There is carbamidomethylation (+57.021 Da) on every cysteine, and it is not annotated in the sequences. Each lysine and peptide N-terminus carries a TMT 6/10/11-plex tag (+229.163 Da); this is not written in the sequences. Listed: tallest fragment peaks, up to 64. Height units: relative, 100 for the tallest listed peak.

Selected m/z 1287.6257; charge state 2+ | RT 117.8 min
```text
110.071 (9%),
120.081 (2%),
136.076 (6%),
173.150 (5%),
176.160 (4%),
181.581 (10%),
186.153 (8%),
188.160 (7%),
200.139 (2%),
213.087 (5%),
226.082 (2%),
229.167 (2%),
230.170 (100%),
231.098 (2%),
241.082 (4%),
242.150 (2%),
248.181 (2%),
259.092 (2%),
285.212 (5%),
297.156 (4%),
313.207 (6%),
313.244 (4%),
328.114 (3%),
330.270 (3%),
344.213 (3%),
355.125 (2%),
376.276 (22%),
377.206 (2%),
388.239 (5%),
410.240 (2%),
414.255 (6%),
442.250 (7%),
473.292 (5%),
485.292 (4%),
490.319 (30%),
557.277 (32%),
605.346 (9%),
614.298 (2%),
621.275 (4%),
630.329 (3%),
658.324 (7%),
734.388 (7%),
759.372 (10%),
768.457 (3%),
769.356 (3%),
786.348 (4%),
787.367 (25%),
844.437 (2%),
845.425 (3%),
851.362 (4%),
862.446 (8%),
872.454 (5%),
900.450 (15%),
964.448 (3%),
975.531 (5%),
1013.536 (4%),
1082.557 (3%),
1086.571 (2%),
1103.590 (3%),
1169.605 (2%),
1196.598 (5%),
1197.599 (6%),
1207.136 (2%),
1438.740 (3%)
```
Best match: M(ox)EDTELLS(ph)NIQIQEDNK, probability 99%
PTMs: oxidation on M1 and phosphorylation on S8; Calculated mass: 2573.2338 Da; Matched intensity: 63%; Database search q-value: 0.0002; Organism: Plasmodium falciparum; Residues whose order the peaks leave open: E2-D3, T4-E5, L7-I10
Peak labels: 230.170 -> whole tag | 376.276 -> y(1) | 377.206 -> b(1) | 442.250 -> b(2)-CH4SO | 473.292 -> y(2)-NH3 | 490.319 -> y(2) | 557.277 -> b(3)-CH4SO | 605.346 -> y(3) | 621.275 -> b(3) | 658.324 -> b(4)-CH4SO | 734.388 -> y(4) | 787.367 -> b(5)-CH4SO | 844.437 -> y(5)-H2O | 845.425 -> y(5)-NH3 | 851.362 -> b(5) | 862.446 -> y(5) | 900.450 -> b(6)-CH4SO | 964.448 -> b(6) | 975.531 -> y(6) | 1013.536 -> b(7)-CH4SO | 1086.571 -> y(7)-NH3 | 1103.590 -> y(7)

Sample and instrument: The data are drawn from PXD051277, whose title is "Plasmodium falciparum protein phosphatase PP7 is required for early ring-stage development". Material from Plasmodium falciparum 3D7 was analysed. Experimental condition: strain: 3D7 DiCre PP7-HA:loxP; material: schizonts (saponin-lysed parasite pellet); medium: RPMI 1640 with Albumax II in human erythrocytes; extract: SMOAC phosphopeptide enrichment, basic reversed-phase fractionation; tmt channels: vehicle (DMSO) vs rapamycin-induced PP7 disruption, 5 each; fraction: fraction 4. Digestion of the proteins employed trypsin. Instrument: Orbitrap Eclipse; fragmentation: HCD.